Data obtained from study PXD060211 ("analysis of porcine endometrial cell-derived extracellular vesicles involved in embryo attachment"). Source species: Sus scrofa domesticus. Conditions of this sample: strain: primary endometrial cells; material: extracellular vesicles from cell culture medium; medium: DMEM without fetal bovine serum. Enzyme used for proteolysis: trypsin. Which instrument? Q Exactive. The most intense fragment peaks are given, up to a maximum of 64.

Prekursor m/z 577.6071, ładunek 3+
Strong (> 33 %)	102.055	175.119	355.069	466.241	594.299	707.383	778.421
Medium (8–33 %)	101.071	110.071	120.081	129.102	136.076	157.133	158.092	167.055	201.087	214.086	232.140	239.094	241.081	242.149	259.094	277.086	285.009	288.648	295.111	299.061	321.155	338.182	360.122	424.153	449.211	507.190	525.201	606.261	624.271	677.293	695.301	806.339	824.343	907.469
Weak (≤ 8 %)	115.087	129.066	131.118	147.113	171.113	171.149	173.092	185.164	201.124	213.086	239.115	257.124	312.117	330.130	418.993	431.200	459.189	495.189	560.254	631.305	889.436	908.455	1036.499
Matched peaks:
y1 +R	175.12
y2 +Y	338.18
y3 +Q	466.24
y4 +Q	594.30
y5 +L	707.38
y6 +A	778.42
y7 +E	907.47
y8 +E	1036.50
b2 +FM[+15.9949]	295.11
b3 +E	424.15
b4 +T	525.20
b5 +V	624.27
b6 +A	695.30
b7 +E	824.34
y1-17	158.09
y2-17	321.16
y3-17	449.21
b4-18	507.19
b5-18	606.26
b6-64	631.31
b6-18	677.29
b7-18	806.34
VA internal	171.11
AE-28 internal	173.09
AE internal	201.09
TV internal	201.12
EE-18 internal	241.08
LQ internal	242.15
QQ internal	257.12
EE internal	259.09
M[+15.9949]E internal	277.09
AEE-18 internal	312.12
AEE internal	330.13
immonium Q	101.07
immonium E	102.06
immonium F	120.08
immonium Y	136.08
Best match: FM[+15.9949]ETVAEEALQQYR [0.99]
Modifications: oxidation on M2
Elemental formula: C75H115N19O26S
Calculated monoisotopic mass: 1729.7981 Da
Mass error: +0.8 ppm
Matched intensity: 70%
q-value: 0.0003
Measured neutral mass: 1729.799 Da